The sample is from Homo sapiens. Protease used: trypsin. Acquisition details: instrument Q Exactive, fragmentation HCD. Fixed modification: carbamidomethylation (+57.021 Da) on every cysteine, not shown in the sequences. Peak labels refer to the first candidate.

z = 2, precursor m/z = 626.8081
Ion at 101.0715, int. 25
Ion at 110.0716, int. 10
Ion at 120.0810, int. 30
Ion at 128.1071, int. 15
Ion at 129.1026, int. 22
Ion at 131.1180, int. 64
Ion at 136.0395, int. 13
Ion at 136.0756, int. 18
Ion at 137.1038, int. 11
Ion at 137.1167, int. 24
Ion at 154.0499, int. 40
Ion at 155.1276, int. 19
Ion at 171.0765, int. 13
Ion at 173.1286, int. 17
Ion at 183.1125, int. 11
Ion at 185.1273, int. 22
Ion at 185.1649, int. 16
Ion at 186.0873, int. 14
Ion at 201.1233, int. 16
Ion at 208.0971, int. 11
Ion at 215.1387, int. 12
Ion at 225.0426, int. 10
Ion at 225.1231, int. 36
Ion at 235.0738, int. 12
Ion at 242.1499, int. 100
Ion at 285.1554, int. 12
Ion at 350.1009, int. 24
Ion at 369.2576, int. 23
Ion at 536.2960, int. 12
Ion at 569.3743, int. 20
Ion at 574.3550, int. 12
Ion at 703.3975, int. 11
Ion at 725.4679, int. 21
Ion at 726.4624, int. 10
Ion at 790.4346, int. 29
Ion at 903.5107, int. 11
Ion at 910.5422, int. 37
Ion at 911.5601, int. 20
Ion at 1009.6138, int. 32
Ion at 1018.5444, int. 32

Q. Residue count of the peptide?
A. A total of 10 residues.

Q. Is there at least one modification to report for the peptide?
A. Yes, namely oxidation on M2 and a heavy SILAC label on R10.

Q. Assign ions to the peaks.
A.
m/z 185.13: y1
m/z 574.36: y4
m/z 703.40: y5
m/z 790.43: y6
m/z 903.51: y7
m/z 1018.54: y8
m/z 235.07: b2
m/z 350.10: b3
m/z 171.08: b2-CH4SO
m/z 136.08: immonium Y

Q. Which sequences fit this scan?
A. {"SM[Oxidation]DLSEYIIR[Label:13C(6)15N(4)]": "near certain"}